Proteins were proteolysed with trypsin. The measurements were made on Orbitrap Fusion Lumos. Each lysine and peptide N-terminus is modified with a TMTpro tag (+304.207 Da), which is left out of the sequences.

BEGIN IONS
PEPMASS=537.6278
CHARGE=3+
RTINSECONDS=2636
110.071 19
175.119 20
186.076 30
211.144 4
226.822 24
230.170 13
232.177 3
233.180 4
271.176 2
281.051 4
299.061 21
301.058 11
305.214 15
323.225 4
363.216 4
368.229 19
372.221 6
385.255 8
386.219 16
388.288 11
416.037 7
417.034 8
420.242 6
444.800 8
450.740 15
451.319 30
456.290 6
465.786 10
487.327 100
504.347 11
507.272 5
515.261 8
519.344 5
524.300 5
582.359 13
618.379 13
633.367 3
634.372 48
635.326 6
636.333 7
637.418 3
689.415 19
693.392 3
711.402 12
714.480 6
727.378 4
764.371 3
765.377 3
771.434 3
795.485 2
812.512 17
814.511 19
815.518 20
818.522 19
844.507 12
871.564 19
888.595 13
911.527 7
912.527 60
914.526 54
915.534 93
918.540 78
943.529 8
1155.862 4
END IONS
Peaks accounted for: 451.319 [y1 +K], 582.359 [y2 +M], 711.402 [y3 +E], 519.344 [b2 +TL], 634.372 [b3 +D], 771.434 [b4 +H], 386.219 [b4^2+], 450.740 [b5^2+ +E], 515.261 [b6^2+ +E], 693.392 [y3-18], 110.071 [immonium H], 305.214 [cleaved tag]
Likeliest peptide: TLDHEEMK (99%)
PTMs: only the fixed ones | Precursor error: -0.9 ppm | Matched intensity: 18%